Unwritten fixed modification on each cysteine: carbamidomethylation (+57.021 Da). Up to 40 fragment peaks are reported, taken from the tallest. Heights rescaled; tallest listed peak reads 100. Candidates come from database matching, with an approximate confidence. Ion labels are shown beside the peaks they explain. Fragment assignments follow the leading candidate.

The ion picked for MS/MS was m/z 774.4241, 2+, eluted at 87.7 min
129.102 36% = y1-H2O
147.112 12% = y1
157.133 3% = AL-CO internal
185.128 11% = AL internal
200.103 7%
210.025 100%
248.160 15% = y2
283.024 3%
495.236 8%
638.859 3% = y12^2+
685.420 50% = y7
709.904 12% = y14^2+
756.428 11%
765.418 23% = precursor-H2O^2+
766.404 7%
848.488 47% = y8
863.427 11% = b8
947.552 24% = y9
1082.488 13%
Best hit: EAANSKVYPVGALTK
Certainty: 99%
Monoisotopic mass: 1546.8355 Da
Error: -1.2 ppm
Share of listed intensity explained: 62%
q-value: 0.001
Residues whose order the peaks leave open: N4-K6, P9-L13

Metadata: The biological material was derived from Pseudomonas putida KT2440. Proteins were cut into peptides with trypsin. Spectra were acquired on LTQ Orbitrap XL.